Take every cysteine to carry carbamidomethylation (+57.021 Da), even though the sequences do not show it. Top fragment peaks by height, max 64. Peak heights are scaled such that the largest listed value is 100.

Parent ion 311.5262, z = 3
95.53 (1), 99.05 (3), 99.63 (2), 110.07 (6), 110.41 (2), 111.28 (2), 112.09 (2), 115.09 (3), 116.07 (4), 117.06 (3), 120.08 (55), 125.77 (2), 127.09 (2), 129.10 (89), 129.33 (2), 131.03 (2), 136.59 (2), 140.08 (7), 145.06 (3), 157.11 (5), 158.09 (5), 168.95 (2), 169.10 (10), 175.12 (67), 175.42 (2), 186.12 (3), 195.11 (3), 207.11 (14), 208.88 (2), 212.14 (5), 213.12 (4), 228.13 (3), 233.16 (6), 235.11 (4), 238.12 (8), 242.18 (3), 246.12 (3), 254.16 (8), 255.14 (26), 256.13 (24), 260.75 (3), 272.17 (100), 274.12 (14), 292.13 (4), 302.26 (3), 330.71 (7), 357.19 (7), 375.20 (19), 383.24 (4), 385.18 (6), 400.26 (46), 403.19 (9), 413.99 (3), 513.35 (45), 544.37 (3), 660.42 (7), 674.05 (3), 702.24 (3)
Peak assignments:
175.12 → y1 +R
272.17 → y2 +P
136.59 → y2++
400.26 → y3 +K
513.35 → y4 +L
660.42 → y5 +F
330.71 → y5++
186.12 → b2 +KG
157.11 → y1-H2O
158.09 → y1-NH3
254.16 → y2-H2O
383.24 → y3-NH3
169.10 → b2-NH3
255.14 → b3-H2O
256.13 → b3-NH3
403.19 → b4-NH3
117.06 → int. GS-CO
145.06 → int. GS
207.11 → int. SF-CO
235.11 → int. SF
242.18 → int. LK
274.12 → int. GSF-H2O
292.13 → int. GSF
112.09 → Imm-R-NH3
120.08 → Imm-F
First choice: KGSFLKPR
Assignment confidence: very high
Alternatives: none
Modified residues: none
Elemental formula: C43H73N13O10
Theoretical neutral mass: 931.5603 Da
Matched intensity: 68%
Bond coverage: 6 of 7
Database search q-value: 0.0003
From protein: Oxidoreductase domain protein (Fjoh_1166, A5FKS2)
Location: 243-250
Protein's organism: Flavobacterium johnsoniae
Order taken from the database: K1-G2

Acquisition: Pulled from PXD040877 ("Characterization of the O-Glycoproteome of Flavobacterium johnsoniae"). Origin (species): Flavobacterium johnsoniae UW101. Recorded for this sample: strain: UW101; material: soluble fraction; extract: SDS-PAGE gel bands, trypsin digest. Peptides were produced with trypsin as the protease. The experiment used Orbitrap Fusion Lumos as its mass spectrometer.